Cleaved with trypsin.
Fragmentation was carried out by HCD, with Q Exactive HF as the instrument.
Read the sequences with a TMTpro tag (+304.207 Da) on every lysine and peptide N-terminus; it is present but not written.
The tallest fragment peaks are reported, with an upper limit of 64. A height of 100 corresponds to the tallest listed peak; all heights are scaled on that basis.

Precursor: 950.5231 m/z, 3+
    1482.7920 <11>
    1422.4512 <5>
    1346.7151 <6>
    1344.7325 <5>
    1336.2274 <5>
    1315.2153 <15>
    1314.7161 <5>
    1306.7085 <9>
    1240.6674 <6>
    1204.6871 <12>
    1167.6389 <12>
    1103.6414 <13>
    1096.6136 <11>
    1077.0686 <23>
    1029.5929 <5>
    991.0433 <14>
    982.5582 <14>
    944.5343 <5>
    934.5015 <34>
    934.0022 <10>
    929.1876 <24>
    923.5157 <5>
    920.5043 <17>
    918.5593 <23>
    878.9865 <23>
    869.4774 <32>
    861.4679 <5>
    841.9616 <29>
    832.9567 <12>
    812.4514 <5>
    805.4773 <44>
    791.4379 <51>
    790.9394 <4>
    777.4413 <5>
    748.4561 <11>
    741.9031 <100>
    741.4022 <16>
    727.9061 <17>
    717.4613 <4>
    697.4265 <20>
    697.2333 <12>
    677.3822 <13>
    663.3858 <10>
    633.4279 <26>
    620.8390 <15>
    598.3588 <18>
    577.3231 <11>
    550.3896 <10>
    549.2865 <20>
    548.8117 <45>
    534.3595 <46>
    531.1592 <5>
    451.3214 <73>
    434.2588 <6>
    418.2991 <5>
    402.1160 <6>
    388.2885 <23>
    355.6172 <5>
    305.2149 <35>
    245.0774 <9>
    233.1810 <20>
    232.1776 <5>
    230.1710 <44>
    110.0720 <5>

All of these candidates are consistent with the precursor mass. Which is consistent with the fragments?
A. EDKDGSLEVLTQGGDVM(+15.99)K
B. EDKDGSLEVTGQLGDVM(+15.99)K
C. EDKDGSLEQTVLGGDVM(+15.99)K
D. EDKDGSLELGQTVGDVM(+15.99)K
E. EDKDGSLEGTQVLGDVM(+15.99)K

Option B. Count of matched b and y ions: 18 for A, 22 for B, 17 for C, 17 for D and 19 for E.

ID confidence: confident, 99%
Assignments: 451.3214 is y1+, 598.3588 is y2+, 697.4265 is y3+, 812.4514 is y4+, 869.4774 is y5+, 982.5582 is y6+, 1167.6389 is y8+, 434.2588 is b1+, 549.2865 is b2+, 1096.6136 is b4+, 548.8117 is b4++, 577.3231 is b5++, 1240.6674 is b6+, 620.8390 is b6++, 677.3822 is b7++, 1482.7920 is b8+, 741.9031 is b8++, 791.4379 is b9++, 841.9616 is b10++, 934.5015 is b12++, 991.0433 is b13++, 1077.0686 is b15++, 534.3595 is y2-CH4SO+, 633.4279 is y3-CH4SO+, 748.4561 is y4-CH4SO+, 805.4773 is y5-CH4SO+, 918.5593 is y6-CH4SO+, 1103.6414 is y8-CH4SO+, 1204.6871 is y9-CH4SO+, 832.9567 is b10-H2O++, 861.4679 is b11-H2O++, 929.1876 is precursor-CH4SO+++, 305.2149 is tag ion